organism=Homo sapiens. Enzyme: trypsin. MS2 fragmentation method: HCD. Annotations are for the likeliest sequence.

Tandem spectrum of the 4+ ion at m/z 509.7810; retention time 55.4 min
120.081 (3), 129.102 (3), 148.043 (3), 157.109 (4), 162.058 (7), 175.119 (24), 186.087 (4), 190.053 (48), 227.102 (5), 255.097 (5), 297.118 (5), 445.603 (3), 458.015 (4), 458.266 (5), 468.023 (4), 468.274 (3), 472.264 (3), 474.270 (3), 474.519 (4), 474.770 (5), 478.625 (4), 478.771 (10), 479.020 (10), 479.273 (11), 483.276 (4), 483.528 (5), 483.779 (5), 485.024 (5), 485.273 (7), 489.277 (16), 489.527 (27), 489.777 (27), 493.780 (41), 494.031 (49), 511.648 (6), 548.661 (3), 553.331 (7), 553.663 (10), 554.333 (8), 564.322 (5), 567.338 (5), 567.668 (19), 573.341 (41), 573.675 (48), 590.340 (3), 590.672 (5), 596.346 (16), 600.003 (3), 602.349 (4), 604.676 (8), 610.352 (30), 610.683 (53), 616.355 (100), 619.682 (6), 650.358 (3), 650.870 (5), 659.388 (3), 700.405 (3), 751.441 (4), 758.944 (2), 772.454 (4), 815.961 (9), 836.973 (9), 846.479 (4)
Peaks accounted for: {"175.119": "y1 +R", "445.603": "y10 3+", "478.625": "y11 3+ +V", "511.648": "y12 3+ +V", "554.333": "y13 3+ +Q", "573.341": "y14 3+ +G", "616.355": "y15 3+ +E", "190.053": "b1 +[Acetyl]-M[Oxidation]", "157.109": "y1-H2O", "659.388": "y10-NH3 2+", "255.097": "b2-CH4SO", "162.058": "a1", "493.780": "precursor-CH4SO 4+", "120.081": "imm F", "494.031": "precursor-CH4SO 4+ isotope", "573.675": "y14 3+ isotope"}
Proposed sequence: [Acetyl]-M[Oxidation]EGQVVGRVFRLFQRR - probable
Monoisotopic mass: 2035.0898 Da
Precursor error: +2.5 ppm
Intensity explained: 50%
Cleavages seen: 7 of 15
Source protein: DENN domain-containing protein 2D (DENND2D, Q9H6A0)
Position in protein: 1-16
Stretches of unproven order: G7-R15